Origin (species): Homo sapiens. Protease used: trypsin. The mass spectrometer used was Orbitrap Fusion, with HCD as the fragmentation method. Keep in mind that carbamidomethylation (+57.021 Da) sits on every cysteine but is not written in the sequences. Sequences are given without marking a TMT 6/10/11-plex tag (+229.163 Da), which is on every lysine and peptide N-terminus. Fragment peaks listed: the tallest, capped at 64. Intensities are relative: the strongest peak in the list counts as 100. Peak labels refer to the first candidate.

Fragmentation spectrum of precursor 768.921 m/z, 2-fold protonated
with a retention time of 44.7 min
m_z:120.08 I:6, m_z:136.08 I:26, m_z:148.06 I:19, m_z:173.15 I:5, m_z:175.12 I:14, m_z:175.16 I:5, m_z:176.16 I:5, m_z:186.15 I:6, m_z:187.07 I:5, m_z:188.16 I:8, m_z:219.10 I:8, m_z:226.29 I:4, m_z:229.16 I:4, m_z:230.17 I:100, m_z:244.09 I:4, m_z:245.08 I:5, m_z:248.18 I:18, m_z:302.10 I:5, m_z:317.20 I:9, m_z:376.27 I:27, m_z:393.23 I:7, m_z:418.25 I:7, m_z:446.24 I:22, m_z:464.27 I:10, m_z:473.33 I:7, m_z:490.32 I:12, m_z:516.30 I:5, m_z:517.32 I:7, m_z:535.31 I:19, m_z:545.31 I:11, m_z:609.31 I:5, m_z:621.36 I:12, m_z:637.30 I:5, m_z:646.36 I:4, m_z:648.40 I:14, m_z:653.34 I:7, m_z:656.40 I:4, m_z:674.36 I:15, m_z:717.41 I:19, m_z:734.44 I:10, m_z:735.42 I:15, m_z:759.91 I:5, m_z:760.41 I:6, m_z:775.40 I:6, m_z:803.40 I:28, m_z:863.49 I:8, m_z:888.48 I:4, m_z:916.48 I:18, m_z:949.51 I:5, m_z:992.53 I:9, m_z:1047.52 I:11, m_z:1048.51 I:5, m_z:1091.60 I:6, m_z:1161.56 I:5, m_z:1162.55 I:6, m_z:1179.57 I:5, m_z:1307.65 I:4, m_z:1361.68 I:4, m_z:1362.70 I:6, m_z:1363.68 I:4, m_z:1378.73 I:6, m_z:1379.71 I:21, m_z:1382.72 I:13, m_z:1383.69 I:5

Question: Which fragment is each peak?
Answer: 376.27 [y1 +K] | 490.32 [y2 +N] | 621.36 [y3 +M] | 734.44 [y4 +L] | 863.49 [y5 +E] | 992.53 [y6 +E] | 1091.60 [y7 +V] | 317.20 [b1 +S] | 446.24 [b2 +E] | 545.31 [b3 +V] | 674.36 [b4 +E] | 803.40 [b5 +E] | 916.48 [b6 +L] | 1047.52 [b7 +M] | 1161.56 [b8 +N] | 418.25 [a2] | 517.32 [a3] | 646.36 [a4] | 775.40 [a5] | 888.48 [a6] | 759.91 [precursor-H2O++] | 760.41 [precursor-NH3++] | 230.17 [tag ion] | 1162.55 [b8 13C]

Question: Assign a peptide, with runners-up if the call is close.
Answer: SEVEELMNK
Chance of being right: 0.99

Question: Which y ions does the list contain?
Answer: y1, y2, y3, y4, y5, y6 and y7.

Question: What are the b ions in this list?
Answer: b1, b2, b3, b4, b5, b6, b7 and b8.

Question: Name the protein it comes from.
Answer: Rho GTPase-activating protein 10 (ARHGAP10, A1A4S6), residues 244 to 252.

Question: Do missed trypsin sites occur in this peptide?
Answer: Missed sites: 0.